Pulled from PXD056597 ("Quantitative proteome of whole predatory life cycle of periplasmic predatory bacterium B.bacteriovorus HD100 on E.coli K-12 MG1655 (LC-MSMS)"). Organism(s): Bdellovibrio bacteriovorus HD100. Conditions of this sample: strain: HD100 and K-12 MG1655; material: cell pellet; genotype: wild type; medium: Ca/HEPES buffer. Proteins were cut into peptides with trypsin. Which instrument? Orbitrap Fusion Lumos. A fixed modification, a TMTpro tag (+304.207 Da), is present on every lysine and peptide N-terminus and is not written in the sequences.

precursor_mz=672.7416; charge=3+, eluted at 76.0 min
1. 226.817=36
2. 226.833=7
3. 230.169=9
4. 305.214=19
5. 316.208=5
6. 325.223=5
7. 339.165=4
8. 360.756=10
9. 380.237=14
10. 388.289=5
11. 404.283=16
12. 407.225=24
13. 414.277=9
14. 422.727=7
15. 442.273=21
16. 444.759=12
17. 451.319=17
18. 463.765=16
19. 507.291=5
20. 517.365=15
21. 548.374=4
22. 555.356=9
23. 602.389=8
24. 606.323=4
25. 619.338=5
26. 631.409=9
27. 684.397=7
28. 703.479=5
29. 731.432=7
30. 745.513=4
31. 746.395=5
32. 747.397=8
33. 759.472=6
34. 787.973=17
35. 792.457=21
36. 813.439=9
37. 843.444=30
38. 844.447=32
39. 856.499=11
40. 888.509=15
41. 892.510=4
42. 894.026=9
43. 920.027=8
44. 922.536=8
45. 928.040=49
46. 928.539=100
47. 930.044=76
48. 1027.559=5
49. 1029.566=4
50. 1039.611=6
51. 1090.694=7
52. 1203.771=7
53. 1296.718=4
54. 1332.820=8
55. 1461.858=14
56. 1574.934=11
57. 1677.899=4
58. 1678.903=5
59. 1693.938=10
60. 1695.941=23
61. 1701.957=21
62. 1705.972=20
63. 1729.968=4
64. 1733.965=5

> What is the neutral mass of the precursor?
2015.203 Da, which is the difference m/z − 1.00728 multiplied by 3.

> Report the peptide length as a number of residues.
Number of residues: 11.

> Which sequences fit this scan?
HIEELIQELRK, 0.99

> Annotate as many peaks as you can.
[(305.214, "tag ion"), (360.756, "y3++"), (407.225, "b4++"), (414.277, "a1"), (442.273, "b1"), (451.319, "y1"), (463.765, "b5++"), (555.356, "b2"), (602.389, "y7++"), (684.397, "b3"), (703.479, "y3-NH3"), (731.432, "y9++"), (787.973, "y10++"), (813.439, "b4"), (1039.611, "b6"), (1090.694, "y6"), (1203.771, "y7"), (1296.718, "b8"), (1332.820, "y8"), (1461.858, "y9"), (1574.934, "y10")]
Apparently also in the isolation window: VLNQEVLAPGAAFQPR (3+, m/z 672.05): b2 517.365, b3 631.409, y7 746.395, b4 759.472, y8 843.444, b5 888.509